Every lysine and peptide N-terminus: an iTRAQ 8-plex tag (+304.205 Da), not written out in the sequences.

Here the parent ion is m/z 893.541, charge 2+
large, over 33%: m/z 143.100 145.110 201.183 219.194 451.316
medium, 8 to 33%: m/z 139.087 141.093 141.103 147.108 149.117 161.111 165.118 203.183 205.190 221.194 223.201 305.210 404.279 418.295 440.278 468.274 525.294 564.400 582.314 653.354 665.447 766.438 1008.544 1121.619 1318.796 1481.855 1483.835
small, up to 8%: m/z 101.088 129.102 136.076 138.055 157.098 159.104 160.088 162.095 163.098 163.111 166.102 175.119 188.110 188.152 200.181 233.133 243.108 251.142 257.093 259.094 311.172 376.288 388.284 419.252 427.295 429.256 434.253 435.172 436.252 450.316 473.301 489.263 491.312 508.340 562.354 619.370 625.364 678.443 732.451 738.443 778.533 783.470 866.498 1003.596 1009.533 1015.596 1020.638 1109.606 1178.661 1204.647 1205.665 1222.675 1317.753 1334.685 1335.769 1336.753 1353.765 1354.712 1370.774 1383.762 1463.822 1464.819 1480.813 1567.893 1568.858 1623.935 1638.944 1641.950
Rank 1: YGGALQNLTLK (confident)
PTMs: only the fixed ones; Theoretical neutral mass: 1785.0610 Da; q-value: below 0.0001; Organism: Acanthochromis polyacanthus
Ions assigned: [(136.076, "immonium Y"), (305.210, "cleaved tag"), (440.278, "a1"), (451.316, "y1"), (468.274, "b1"), (525.294, "b2"), (564.400, "y2"), (582.314, "b3"), (625.364, "a4"), (653.354, "b4"), (665.447, "y3"), (738.443, "a5"), (766.438, "b5"), (778.533, "y4"), (1003.596, "y6-NH3"), (1008.544, "b7"), (1020.638, "y6"), (1121.619, "b8"), (1204.647, "b9-H2O"), (1222.675, "b9"), (1317.753, "b10-H2O"), (1318.796, "y10"), (1335.769, "b10")]

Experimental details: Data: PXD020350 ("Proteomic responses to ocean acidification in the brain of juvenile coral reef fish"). Biological source: Acanthochromis polyacanthus. Experimental condition: material: whole brain; time: juvenile, 5 weeks old; extract: protein, tryptic peptides, SCX fractionated; mixed channels: control and elevated CO2 (short-term, long-term, inter-generational) for sensitive and tolerant parental phenotypes. Digestion protease: trypsin. The experiment used Q Exactive HF as its mass spectrometer.